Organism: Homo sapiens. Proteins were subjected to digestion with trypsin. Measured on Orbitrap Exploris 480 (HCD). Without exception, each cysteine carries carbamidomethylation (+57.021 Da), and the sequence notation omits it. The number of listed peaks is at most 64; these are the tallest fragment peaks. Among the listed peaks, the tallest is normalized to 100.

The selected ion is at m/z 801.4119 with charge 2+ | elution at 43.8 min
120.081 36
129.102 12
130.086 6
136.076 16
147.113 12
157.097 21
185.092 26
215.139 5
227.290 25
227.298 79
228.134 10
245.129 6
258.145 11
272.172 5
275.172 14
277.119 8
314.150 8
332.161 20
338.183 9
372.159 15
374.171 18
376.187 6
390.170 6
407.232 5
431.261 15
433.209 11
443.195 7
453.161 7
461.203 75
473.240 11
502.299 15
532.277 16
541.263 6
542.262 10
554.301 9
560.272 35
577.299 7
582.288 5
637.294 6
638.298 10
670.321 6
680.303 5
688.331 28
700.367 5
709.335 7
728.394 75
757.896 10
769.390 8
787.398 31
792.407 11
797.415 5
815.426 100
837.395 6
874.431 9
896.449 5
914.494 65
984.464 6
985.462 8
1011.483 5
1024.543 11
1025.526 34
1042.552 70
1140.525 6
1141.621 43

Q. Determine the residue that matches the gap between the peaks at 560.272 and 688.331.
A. That is a gap of 128.059, so it matches glutamine (Q) (residue mass 128.059).

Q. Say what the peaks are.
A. y1 = 147.113 | y2 = 275.172 | y4 = 431.261 | y5 = 502.299 | y7 = 728.394 | y8 = 815.426 | y9 = 914.494 | y10 = 1042.552 | y11 = 1141.621 | y14^2+ = 757.896 | b2 = 185.092 | b3 = 332.161 | b4 = 461.203 | b5 = 560.272 | b6 = 688.331 | b7 = 787.398 | b8 = 874.431 | y1-H2O = 129.102 | y1-NH3 = 130.086 | y2-NH3 = 258.145 | y8-H2O = 797.415 | y10-H2O = 1024.543 | y10-NH3 = 1025.526 | y13-H2O^2+ = 700.367 | b3-H2O = 314.150 | b4-H2O = 443.195 | b5-H2O = 542.262 | b6-H2O = 670.321 | b7-H2O = 769.390 | a2 = 157.097 | a4 = 433.209 | a5 = 532.277 | precursor-H2O^2+ = 792.407 | internal-VQ = 228.134 | internal-PF = 245.129 | internal-FE = 277.119 | internal-PFE = 374.171 | internal-FEV = 376.187 | internal-PFEV = 473.240 | internal-PEAGVQ = 582.288 | Imm-F = 120.081

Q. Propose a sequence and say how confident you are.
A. SPFEVQVSPEAGVQK 99%

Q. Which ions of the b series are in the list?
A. b2, b3, b4, b5, b6, b7 and b8.

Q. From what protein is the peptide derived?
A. Filamin-C (FLNC, Q14315), residues 559 to 573.

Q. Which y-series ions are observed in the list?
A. y1, y2, y4, y5, y7, y8, y9, y10, y11 and y14.